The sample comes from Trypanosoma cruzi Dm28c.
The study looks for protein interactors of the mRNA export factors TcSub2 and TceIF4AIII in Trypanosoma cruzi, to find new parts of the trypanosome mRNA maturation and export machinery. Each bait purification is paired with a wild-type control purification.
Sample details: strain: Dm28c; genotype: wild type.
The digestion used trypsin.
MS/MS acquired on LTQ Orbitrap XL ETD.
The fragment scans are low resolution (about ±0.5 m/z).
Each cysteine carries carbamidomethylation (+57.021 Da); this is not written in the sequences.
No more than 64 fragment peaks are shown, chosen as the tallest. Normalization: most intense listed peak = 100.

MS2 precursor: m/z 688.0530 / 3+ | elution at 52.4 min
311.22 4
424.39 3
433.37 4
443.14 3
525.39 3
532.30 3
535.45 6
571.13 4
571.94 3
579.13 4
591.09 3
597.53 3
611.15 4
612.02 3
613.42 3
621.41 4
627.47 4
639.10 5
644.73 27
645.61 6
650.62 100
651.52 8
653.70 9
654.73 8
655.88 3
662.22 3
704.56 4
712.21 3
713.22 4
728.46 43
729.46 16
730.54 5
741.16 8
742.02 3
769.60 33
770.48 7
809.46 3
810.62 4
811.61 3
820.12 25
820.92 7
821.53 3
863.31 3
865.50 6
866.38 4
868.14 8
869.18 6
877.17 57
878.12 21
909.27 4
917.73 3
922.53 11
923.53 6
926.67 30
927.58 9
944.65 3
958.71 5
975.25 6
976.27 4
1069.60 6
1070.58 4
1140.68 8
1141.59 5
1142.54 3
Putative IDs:
1) IPVNTGGGLLAFGHPVGATGVK 99%
Monoisotopic mass: 2061.1371 Da; Error: +0.0 ppm; Share of listed intensity explained: 64%; Bond coverage: 10 of 21; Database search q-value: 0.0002; From protein: propanoyl-CoA C-acyltransferase (TCDM_08701, V5ARP0); Location: 371-392; Residues whose order the peaks leave open: G6-L9, L10-A11, F12-G13, P15-V16, G17-K22
Fragment matches:
mz,ion
650.62,y(21)^3
877.17,y(19)^2
728.46,y(8)
769.60,y(17)^2
926.67,y(20)^2
644.73,y(21)-18^3 or y(21)-17^3
820.12,y(18)^2
729.46,y(8) isotope
922.53,y(10) or b(10)
975.25,y(21)^2
1069.60,y(11)
535.45,y(11)^2
865.50,y(9)
627.47,y(13)^2
1070.58,y(11) isotope
621.41,b(7)-18
866.38,y(9) isotope
532.30,y(6)
809.46,b(9)
613.42,y(7)-18
525.39,b(5)